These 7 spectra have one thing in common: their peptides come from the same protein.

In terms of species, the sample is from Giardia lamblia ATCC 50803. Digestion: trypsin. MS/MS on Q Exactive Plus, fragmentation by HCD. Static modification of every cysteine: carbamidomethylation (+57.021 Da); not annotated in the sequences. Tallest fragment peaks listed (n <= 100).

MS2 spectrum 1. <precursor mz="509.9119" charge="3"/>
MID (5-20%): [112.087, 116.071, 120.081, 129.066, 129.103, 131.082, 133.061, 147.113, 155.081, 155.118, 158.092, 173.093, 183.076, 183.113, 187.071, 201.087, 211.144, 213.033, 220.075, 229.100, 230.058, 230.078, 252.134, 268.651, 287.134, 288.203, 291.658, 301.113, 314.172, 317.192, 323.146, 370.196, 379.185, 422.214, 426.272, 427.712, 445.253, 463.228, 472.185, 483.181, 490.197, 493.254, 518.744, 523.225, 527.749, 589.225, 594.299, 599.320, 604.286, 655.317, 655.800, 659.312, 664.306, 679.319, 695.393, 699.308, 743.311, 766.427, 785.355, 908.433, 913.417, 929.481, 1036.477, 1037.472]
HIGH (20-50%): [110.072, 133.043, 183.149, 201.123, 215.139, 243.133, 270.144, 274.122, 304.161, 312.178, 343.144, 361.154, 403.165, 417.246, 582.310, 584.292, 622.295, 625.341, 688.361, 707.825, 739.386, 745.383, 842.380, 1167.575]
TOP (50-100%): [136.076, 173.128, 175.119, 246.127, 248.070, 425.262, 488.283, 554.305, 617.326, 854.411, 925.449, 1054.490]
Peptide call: ISCLEADNAELHR
Certainty: secure
Alternative assignments: nothing close
Peak labels:
y1: 175.119
y2: 312.178
y3: 425.262
y4: 554.305
y5: 625.341
y6: 739.386
y6^2+: 370.196
y7: 854.411
y7^2+: 427.712
y8: 925.449
y8^2+: 463.228
y9: 1054.490
y9^2+: 527.749
y10: 1167.575
y10^2+: 584.292
y11^2+: 664.306
y12^2+: 707.825
b2: 201.123
b3: 361.154
y1-NH3: 158.092
y4-H2O^2+: 268.651
y9-H2O: 1036.477
y9-NH3: 1037.472
y9-H2O^2+: 518.744
y11-NH3^2+: 655.800
y12-NH3^2+: 699.308
b2-H2O: 183.113
b3-H2O: 343.144
a2: 173.128
EA-CO internal: 173.093
EA-H2O internal: 183.076
AD internal: 187.071
EA internal: 201.087
LE-CO internal: 215.139
SC-CO internal: 220.075
SC-H2O internal: 230.058
DN internal: 230.078
LE internal: 243.133
CL-CO internal: 246.127
SC internal: 248.070
CL internal: 274.122
ADN internal: 301.113
LEA internal: 314.172
CLE internal: 403.165
SCLE internal: 490.197
immonium H: 110.072
immonium R-NH3: 112.087
immonium C(cam): 133.043
Further peaks fit a co-eluting peptide: VGGHAAEYGAEALER, charge 3, m/z 510.58; its peaks: y2 304.161, y3 417.246, b5 422.214, y4 488.283, b6 493.254, y5 617.326, b7 622.295, y6 688.361, y7 745.383, b8 785.355, b9 842.380, b10 913.417

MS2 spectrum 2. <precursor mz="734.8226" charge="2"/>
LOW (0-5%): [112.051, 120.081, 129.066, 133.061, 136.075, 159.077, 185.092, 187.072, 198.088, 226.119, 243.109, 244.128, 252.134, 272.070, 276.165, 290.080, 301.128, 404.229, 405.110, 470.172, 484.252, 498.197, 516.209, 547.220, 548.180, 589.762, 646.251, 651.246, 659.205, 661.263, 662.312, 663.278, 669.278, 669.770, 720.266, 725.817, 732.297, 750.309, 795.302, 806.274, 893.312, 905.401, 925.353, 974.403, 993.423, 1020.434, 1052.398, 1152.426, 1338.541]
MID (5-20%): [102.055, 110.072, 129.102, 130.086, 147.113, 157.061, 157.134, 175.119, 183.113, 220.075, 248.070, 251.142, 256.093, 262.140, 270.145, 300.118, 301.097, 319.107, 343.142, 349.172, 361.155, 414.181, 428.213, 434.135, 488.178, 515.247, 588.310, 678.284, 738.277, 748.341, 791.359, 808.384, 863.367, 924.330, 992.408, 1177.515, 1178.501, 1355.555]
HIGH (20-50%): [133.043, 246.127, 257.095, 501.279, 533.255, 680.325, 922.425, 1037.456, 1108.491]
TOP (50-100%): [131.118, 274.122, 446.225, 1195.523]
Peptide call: ICSADNQFSPSDK
Certainty: secure
Alternative assignments: nothing close
Peak labels:
y1: 147.113
y2: 262.140
y3: 349.172
y4: 446.225
y5: 533.255
y6: 680.325
y7: 808.384
y8: 922.425
y9: 1037.456
y10: 1108.491
y11: 1195.523
y12: 1355.555
y12^2+: 678.284
b2: 274.122
b3: 361.155
b5: 547.220
b6: 661.263
y1-H2O: 129.102
y1-NH3: 130.086
y2-H2O: 244.128
y4-H2O: 428.213
y5-H2O: 515.247
y6-H2O: 662.312
y7-NH3: 791.359
y8-NH3: 905.401
y9-NH3: 1020.434
y11-H2O: 1177.515
y11-NH3: 1178.501
y12-H2O^2+: 669.278
y12-NH3^2+: 669.770
b3-H2O: 343.142
b4-H2O: 414.181
a2: 246.127
precursor-H2O^2+: 725.817
SA internal: 159.077
SP internal: 185.092
AD internal: 187.072
CS-CO internal: 220.075
NQ internal: 243.109
CS internal: 248.070
PSD internal: 300.118
CSA-H2O internal: 301.097
CSA internal: 319.107
CSAD internal: 434.135
immonium F: 120.081
immonium C(cam): 133.043

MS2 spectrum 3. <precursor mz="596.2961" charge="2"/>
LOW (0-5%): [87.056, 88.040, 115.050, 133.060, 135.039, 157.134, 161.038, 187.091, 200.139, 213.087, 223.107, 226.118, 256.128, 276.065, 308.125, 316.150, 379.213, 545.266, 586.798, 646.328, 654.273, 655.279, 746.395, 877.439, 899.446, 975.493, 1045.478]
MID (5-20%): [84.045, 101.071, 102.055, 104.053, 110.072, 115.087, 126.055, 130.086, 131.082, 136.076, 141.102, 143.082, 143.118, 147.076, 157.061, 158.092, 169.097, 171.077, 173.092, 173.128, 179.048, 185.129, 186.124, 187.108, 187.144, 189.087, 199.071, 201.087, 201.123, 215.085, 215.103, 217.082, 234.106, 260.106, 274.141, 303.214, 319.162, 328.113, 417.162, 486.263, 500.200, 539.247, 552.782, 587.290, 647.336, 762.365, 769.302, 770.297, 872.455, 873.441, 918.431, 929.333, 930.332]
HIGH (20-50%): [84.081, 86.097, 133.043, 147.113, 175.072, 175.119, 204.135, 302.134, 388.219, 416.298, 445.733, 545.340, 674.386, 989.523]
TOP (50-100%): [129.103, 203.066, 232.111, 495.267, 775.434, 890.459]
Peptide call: SDVDTEELRK
Certainty: secure
Alternative assignments: nothing close
Peak labels:
y1: 147.113
y2: 303.214
y3: 416.298
y4: 545.340
y5: 674.386
y6: 775.434
y6^2+: 388.219
y7: 890.459
y7^2+: 445.733
y8: 989.523
y8^2+: 495.267
y9^2+: 552.782
b2: 203.066
b3: 302.134
b4: 417.162
b9: 1045.478
y1-H2O: 129.103
y1-NH3: 130.086
y6-H2O^2+: 379.213
y7-H2O: 872.455
y8-H2O^2+: 486.263
b5-H2O: 500.200
a2: 175.072
a3: 274.141
precursor-H2O^2+: 587.290
DV-CO internal: 187.108
DT-CO internal: 189.087
DT-H2O internal: 199.071
DV internal: 215.103
DT internal: 217.082
VDT internal: 316.150
immonium E-H2O: 84.045
immonium K-NH3: 84.081
immonium L/I: 86.097
immonium D: 88.040
immonium E: 102.055
Further peaks fit a co-eluting peptide: CVCDDGYDGK, charge 2, m/z 594.72; its peaks: y2 204.135, b2 260.106, y3 319.162, y5 539.247, y6 654.273, y7 769.302, y8 929.333

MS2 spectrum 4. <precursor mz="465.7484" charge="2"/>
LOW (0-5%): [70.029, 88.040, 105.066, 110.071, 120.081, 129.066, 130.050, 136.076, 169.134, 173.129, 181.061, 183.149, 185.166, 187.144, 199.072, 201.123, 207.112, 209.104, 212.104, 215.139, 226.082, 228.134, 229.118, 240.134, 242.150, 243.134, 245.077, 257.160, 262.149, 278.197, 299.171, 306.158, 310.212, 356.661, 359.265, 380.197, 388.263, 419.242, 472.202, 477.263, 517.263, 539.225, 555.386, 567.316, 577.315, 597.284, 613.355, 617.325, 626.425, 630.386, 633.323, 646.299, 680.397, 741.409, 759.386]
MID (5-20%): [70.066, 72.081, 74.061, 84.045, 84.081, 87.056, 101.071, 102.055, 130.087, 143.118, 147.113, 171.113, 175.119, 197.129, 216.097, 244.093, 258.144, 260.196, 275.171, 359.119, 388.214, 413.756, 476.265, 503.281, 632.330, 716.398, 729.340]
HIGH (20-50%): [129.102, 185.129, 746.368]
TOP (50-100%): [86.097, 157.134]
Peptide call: ALNEDLQK
Certainty: secure
Alternative assignments: nothing close
Peak labels:
y1: 147.113
y2: 275.171
y4: 503.281
y5: 632.330
y6: 746.368
b2: 185.129
b3: 299.171
y1-H2O: 129.102
y1-NH3: 130.087
y2-H2O: 257.160
y2-NH3: 258.144
y6-NH3: 729.340
a2: 157.134
DL-CO internal: 201.123
NE-CO internal: 216.097
NE-H2O internal: 226.082
LN internal: 228.134
DL internal: 229.118
LQ internal: 242.150
NE internal: 244.093
ED internal: 245.077
NED internal: 359.119
LNED internal: 472.202
immonium E-H2O: 84.045
immonium K-NH3: 84.081
immonium L/I: 86.097
immonium N: 87.056
immonium D: 88.040
immonium Q: 101.071
immonium E: 102.055
Further peaks fit a co-eluting peptide: AHNSETQAPVIVK, charge 3, m/z 465.25; its peaks: b2 209.104, y3 359.265, b5 539.225, y5 555.386, y6 626.425

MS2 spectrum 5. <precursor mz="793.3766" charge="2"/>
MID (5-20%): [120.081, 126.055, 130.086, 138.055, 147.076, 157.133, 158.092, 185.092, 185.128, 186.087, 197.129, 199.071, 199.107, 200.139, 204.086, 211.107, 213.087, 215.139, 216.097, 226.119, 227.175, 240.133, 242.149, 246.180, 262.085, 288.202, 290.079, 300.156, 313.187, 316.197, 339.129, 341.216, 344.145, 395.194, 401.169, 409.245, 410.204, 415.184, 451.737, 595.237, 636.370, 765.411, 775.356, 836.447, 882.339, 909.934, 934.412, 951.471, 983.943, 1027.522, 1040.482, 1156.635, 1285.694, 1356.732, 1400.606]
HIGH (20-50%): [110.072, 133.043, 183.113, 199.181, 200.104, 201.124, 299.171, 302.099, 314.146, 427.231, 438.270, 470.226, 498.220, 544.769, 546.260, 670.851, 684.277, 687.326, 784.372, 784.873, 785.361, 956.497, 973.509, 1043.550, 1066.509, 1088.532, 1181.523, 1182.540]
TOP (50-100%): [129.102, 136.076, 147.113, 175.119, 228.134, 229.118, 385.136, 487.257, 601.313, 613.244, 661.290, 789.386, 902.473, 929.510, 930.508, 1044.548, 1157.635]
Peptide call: (-17.03)-QTGDLDALKDQNER
Certainty: secure
Alternative assignments: nothing close
Peak labels:
y1: 175.119
y4: 546.260
y5: 661.290
y6: 789.386
y7: 902.473
y7^2+: 451.737
y8: 973.509
y8^2+: 487.257
y9: 1088.532
y9^2+: 544.769
y10^2+: 601.313
y12^2+: 687.326
b2: 213.087
b4: 385.136
b5: 498.220
b6: 613.244
b7: 684.277
b10: 1040.482
y1-NH3: 158.092
b6-H2O: 595.237
a2: 185.092
a5: 470.226
precursor-H2O^2+: 784.372
precursor-NH3^2+: 784.873
LDA internal: 300.156
DLD internal: 344.145
GDLD internal: 401.169
DLDA internal: 415.184

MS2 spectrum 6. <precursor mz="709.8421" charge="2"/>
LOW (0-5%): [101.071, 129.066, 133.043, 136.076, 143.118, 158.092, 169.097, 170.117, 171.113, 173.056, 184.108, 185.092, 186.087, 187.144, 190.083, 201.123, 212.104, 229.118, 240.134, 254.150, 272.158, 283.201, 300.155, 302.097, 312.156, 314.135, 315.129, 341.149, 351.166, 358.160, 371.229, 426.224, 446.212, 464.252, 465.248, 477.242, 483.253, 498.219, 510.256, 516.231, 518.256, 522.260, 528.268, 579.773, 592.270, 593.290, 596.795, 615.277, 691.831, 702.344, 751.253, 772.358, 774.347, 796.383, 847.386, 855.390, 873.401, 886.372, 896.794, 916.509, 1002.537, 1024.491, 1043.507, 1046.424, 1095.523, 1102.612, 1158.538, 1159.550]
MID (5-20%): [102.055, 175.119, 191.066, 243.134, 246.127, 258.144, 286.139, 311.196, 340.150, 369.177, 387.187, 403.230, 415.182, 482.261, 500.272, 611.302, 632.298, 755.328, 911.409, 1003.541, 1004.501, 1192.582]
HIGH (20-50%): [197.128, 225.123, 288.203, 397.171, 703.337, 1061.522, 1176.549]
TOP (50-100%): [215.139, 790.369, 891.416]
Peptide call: EIDGLTSANDDLR
Certainty: secure
Alternative assignments: nothing close
Peak labels:
y1: 175.119
y2: 288.203
y3: 403.230
y4: 518.256
y5: 632.298
y6: 703.337
y7: 790.369
y8: 891.416
y8^2+: 446.212
y9: 1004.501
y10: 1061.522
y11: 1176.549
b2: 243.134
b3: 358.160
b4: 415.182
b5: 528.268
y1-NH3: 158.092
y5-NH3: 615.277
y7-H2O: 772.358
y8-H2O: 873.401
y10-H2O: 1043.507
y10-H2O^2+: 522.260
y11-H2O: 1158.538
y11-H2O^2+: 579.773
b2-H2O: 225.123
b3-H2O: 340.150
b4-H2O: 397.171
b5-H2O: 510.256
b6-H2O: 611.302
a1: 102.055
a2: 215.139
a4: 387.187
a5: 500.272
GL-CO internal: 143.118
GL internal: 171.113
DG internal: 173.056
AN internal: 186.087
ID-CO internal: 201.123
ID internal: 229.118
GLT-H2O internal: 254.150
GLT internal: 272.158
IDG internal: 286.139
y11-H2O 13C: 1159.550

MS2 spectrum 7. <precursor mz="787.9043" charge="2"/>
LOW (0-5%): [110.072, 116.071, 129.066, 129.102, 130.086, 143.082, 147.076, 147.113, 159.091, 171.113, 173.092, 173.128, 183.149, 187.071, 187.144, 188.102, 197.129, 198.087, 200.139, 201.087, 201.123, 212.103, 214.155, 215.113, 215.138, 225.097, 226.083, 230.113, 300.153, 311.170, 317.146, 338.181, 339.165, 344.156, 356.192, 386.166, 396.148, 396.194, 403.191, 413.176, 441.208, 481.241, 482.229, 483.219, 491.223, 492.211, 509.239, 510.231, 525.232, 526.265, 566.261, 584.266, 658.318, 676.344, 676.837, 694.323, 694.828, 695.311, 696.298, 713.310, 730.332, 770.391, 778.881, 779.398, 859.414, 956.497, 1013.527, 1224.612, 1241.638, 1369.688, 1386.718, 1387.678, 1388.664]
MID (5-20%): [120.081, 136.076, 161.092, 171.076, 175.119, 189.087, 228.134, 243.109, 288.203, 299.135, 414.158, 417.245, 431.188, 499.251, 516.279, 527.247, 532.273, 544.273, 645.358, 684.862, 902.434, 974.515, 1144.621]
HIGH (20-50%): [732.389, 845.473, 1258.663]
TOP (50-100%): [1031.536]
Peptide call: STQNLGELSLDELR
Certainty: secure
Alternative assignments: nothing close
Peak labels:
y1: 175.119
y2: 288.203
y3: 417.245
y4: 532.273
y5: 645.358
y6: 732.389
y7: 845.473
y8: 974.515
y9: 1031.536
y10: 1144.621
y11: 1258.663
y12: 1386.718
b2: 189.087
b3: 317.146
b4: 431.188
b5: 544.273
b7: 730.332
y8-H2O: 956.497
y9-H2O: 1013.527
y11-NH3: 1241.638
y12-NH3: 1369.688
y12-H2O^2+: 684.862
b2-H2O: 171.076
b3-H2O: 299.135
b4-H2O: 413.176
b4-NH3: 414.158
b5-H2O: 526.265
b5-NH3: 527.247
b6-NH3: 584.266
b7-NH3: 713.310
a2: 161.092
a4: 403.191
a5: 516.279
precursor-NH3^2+: 779.398
LG internal: 171.113
LS-CO internal: 173.128
GE internal: 187.071
NL-CO internal: 200.139
LS internal: 201.123
TQ-H2O internal: 212.103
QN-CO internal: 215.113
NL internal: 228.134
TQ internal: 230.113
QN internal: 243.109
LGE internal: 300.153
TQN internal: 344.156
QNL internal: 356.192

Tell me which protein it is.
Ankyrin repeat protein 3 (GL50803_0061564, A0A644EY11, Giardia intestinalis).